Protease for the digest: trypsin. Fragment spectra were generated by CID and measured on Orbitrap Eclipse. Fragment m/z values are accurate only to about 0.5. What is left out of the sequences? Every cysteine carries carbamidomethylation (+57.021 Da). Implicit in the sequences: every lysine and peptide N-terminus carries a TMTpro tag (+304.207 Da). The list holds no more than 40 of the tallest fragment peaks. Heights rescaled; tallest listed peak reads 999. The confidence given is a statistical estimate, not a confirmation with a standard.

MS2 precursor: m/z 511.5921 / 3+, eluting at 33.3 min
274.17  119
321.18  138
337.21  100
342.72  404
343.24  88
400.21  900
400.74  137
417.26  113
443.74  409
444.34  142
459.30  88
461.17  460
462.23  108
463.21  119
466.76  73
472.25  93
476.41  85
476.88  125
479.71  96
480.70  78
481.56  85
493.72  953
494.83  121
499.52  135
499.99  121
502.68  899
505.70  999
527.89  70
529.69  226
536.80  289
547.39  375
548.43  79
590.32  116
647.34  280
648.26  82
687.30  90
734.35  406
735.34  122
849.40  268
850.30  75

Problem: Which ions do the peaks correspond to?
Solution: [(342.72, "b3++"), (400.21, "b4++"), (443.74, "b5++"), (461.17, "y5"), (462.23, "y5 13C"), (463.21, "b6-H2O++"), (472.25, "b6++"), (493.72, "y10++"), (505.70, "precursor-H2O+++"), (527.89, "b7-H2O++"), (536.80, "b7++"), (547.39, "b2"), (548.43, "b2 13C"), (590.32, "y6"), (647.34, "y7"), (648.26, "y7 13C"), (734.35, "y8"), (735.34, "y8 13C"), (849.40, "y9"), (850.30, "y9 13C")]

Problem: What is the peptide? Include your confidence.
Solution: IEHDSGESAAGR (prob. 0.99)

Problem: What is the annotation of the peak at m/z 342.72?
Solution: Ion: b3++. m/z: 342.72. Corresponds to the first 3 residues (IEH), charge 2+.

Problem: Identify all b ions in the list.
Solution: b2, b3, b4, b5, b6 and b7.